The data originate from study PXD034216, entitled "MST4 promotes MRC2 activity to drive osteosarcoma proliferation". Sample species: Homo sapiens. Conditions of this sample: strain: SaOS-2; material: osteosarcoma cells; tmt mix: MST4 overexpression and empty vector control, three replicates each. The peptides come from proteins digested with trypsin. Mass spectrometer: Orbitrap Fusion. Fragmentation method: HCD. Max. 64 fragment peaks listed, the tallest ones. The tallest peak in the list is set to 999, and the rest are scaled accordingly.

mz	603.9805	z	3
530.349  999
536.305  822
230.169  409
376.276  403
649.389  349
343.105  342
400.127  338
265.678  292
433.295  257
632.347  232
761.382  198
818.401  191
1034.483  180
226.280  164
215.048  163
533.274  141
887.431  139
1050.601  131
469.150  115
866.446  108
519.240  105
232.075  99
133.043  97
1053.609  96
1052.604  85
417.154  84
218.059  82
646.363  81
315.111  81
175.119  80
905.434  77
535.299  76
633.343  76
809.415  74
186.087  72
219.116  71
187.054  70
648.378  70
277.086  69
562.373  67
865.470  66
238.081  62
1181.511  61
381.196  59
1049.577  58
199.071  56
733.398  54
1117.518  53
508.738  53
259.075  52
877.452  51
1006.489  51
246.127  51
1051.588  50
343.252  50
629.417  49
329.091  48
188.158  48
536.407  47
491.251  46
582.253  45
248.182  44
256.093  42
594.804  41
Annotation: 376.276: y1; 433.295: y2; 530.349: y3; 265.678: y3^2+; 629.417: y4; 533.274: b3; 632.347: b4; 761.382: b5; 818.401: b6; 905.434: b7; 1034.483: b8; 1181.511: b9; 887.431: b7-H2O; 1117.518: b9-CH4SO; 1006.489: a8; 230.169: tag ion
Leading candidate: [TMT6plex]-DTSVEGSEM[Oxidation]VPGK[TMT6plex]
Assignment confidence: very high
Chemical formula: C70[13C]8H130N16[15N]2O28S | Monoisotopic mass: 1808.9232 Da | Error: -1.9 ppm | Matched intensity: 42% | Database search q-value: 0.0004 | From protein: Regulator of chromosome condensation (RCC1, P18754) | Protein positions: 102-114 | Measured neutral mass: 1808.920 Da | Order taken from the database: D1-S3